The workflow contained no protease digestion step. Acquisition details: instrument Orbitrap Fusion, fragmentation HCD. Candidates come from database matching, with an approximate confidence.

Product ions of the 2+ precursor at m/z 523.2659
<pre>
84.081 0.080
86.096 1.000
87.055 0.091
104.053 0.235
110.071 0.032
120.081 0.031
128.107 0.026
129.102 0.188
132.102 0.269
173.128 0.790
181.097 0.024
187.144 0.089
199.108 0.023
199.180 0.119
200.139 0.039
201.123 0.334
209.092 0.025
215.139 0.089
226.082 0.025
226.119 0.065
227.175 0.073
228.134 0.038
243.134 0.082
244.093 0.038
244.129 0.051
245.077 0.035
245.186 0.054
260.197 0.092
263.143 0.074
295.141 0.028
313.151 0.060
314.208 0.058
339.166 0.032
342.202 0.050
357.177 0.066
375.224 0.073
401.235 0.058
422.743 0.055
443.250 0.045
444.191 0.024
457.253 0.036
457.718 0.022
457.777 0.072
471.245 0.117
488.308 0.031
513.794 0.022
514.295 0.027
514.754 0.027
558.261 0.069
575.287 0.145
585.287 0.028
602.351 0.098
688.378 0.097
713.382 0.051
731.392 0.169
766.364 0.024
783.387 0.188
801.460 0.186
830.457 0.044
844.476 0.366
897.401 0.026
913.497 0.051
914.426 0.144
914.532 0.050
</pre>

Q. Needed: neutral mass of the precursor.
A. Using (m/z − 1.00728) × 2, the mass is 1044.517 Da.

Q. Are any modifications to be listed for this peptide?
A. No modification to report.

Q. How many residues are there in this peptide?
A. 9 amino acid residues.

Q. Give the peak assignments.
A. 132.102 y(1); 263.143 y(2); 575.287 y(5); 227.175 b(2); 342.202 b(3); 471.245 b(4); 783.387 b(7); 914.426 b(8); 558.261 y(5)-17; 766.364 b(7)-17; 897.401 b(8)-17; 199.180 a(2); 314.208 a(3); 514.754 parent-17^2; 295.141 int PTN-18; 313.151 int PTN; 444.191 int PTNM; 86.096 Imm-L/I; 87.055 Imm-N; 104.053 Imm-M

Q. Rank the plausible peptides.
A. LLDEPTNML
Match probability: 0.99
Not ruled out: none
Probable second peptide in the scan: SLLENLDKL, 2+, precursor 522.80. Ions: 201.123 b(2); 260.197 y(2); 375.224 y(3); 443.250 b(4); 488.308 y(4); 602.351 y(5); 731.392 y(6); 844.476 y(7); 913.497 b(8)